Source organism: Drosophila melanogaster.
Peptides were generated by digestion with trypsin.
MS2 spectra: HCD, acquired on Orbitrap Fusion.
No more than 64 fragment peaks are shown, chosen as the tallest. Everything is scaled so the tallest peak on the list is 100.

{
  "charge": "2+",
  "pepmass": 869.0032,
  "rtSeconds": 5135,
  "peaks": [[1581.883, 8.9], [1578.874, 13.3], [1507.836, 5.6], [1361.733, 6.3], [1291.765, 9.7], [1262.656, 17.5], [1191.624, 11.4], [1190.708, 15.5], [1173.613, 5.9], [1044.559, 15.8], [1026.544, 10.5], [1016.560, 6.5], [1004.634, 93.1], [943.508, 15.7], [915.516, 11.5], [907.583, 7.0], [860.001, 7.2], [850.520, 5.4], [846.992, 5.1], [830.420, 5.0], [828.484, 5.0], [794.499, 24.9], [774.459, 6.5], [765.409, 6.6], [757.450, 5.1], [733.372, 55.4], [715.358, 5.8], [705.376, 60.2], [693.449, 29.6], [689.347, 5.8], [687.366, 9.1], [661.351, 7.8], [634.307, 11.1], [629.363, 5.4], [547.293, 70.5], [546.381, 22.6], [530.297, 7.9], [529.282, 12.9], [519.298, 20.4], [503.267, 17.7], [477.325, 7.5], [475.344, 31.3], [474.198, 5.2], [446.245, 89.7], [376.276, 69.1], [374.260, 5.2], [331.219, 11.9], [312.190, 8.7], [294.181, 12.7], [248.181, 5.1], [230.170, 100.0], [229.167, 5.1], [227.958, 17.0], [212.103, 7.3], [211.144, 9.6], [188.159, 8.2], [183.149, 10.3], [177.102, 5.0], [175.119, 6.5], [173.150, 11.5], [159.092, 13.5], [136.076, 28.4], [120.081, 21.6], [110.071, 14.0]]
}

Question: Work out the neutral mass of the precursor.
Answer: 1735.992 Da, the result of (m/z minus 1.00728) times 2.

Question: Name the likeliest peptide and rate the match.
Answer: [TMT6plex]-TDTWPLTFAVK[TMT6plex]
Probability: 99%

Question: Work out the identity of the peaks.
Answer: y_1 = 376.276; y_2 = 475.344; y_3 = 546.381; y_4 = 693.449; y_5 = 794.499; y_6 = 907.583; y_7 = 1004.634; y_8 = 1190.708; y_9 = 1291.765; b_1 = 331.219; b_2 = 446.245; b_3 = 547.293; b_4 = 733.372; b_5 = 830.420; b_6 = 943.508; b_7 = 1044.559; b_8 = 1191.624; b_9 = 1262.656; b_10 = 1361.733; b_3-H2O = 529.282; b_4-H2O = 715.358; b_7-H2O = 1026.544; b_8-H2O = 1173.613; a_3 = 519.298; a_4 = 705.376; a_6 = 915.516; a_7 = 1016.560; precursor-H2O²⁺ = 860.001; int. PL-CO = 183.149; int. PL = 211.144; int. PLT-H2O = 294.181; int. PLT = 312.190; int. PLTFA = 530.297; int. PLTFAV = 629.363; F immonium = 120.081; W immonium = 159.092; intact tag = 230.170

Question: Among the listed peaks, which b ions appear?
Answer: b1, b2, b3, b4, b5, b6, b7, b8, b9 and b10.